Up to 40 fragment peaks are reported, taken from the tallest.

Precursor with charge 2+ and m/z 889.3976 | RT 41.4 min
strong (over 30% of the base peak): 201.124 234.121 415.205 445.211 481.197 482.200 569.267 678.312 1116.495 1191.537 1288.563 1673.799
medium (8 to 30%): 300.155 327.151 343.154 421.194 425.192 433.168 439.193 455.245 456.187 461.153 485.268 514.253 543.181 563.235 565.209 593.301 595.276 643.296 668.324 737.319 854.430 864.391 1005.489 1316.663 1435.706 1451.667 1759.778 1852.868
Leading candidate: LDNFGDFDWVIENHG [0.99]
Formula: C81H108N20O26
Matched intensity: 35%
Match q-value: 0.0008
Organism: Homo sapiens
Order not fixed by the main ion series: L1-N3, G5-D6, F7-D8, N13-G15
Identified fragments: 327.151 is y3, 456.187 is y4, 569.267 is y5, 668.324 is y6, 854.430 is y7, 1116.495 is y9, 1288.563 is y11, 343.154 is b3, 1451.667 is b12, 1191.537 is b10-H2O, 201.124 is a2

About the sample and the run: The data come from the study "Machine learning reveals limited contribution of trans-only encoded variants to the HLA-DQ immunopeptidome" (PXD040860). Sample species: Homo sapiens. Sample conditions: run type: fraction series; strain: IHW09063; material: HLA-homozygous B lymphoblastoid cells; medium: RPMI with 15% fetal bovine serum and sodium pyruvate; extract: HLA-DQ-bound peptides (SPVL3 antibody affinity eluate); fraction: RP-HPLC fraction 25. The peptides were measured without protease digestion. The data come from TripleTOF 5600.